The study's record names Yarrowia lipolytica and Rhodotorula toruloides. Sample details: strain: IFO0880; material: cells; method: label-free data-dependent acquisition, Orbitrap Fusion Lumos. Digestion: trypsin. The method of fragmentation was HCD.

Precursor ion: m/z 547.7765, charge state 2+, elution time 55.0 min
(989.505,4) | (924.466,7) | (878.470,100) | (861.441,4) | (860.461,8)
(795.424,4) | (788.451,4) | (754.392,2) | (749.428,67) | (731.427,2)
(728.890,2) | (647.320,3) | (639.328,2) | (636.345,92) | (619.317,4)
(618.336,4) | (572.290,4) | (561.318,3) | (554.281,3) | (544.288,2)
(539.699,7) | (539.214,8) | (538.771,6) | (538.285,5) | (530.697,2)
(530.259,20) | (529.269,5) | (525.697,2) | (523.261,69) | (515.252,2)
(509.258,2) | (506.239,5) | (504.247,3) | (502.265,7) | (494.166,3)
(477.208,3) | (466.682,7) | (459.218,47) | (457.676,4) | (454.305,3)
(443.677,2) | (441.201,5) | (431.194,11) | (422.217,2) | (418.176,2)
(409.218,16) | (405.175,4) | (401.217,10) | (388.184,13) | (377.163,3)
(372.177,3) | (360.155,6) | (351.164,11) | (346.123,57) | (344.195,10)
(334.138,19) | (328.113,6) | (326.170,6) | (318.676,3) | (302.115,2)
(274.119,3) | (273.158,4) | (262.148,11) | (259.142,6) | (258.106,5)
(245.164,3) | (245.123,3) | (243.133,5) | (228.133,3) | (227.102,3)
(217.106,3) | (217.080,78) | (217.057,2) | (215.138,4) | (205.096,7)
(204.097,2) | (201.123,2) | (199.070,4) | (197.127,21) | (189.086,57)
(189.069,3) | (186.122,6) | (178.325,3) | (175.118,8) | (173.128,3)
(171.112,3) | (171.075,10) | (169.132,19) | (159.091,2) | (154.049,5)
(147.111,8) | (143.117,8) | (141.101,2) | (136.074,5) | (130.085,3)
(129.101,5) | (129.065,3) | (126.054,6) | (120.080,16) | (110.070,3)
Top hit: SEELLNFSR (0.99)
Modified residues: none
Monoisotopic mass: 1093.5404 Da
Precursor mass error: -1.8 ppm
Matched intensity: 61%
Cleavages seen: 7 of 8
Measured neutral mass: 1093.538 Da
Assigned peaks: y1 at 175.12 | y2 at 262.15 | y3 at 409.22 | y4 at 523.26 | y5 at 636.35 | y5++ at 318.68 | y6 at 749.43 | y7 at 878.47 | b2 at 217.08 | b3 at 346.12 | b5 at 572.29 | y2-NH3 at 245.12 | y4-NH3 at 506.24 | y5-H2O at 618.34 | y5-NH3 at 619.32 | y7-H2O at 860.46 | y7-NH3 at 861.44 | y8-H2O at 989.51 | b2-H2O at 199.07 | b3-H2O at 328.11 | b4-H2O at 441.20 | b5-H2O at 554.28 | a2 at 189.09 | p-H2O++ at 538.77 | int. EL-CO at 215.14 | int. LN at 228.13 | int. EL at 243.13 | int. EEL at 372.18 | Imm-F at 120.08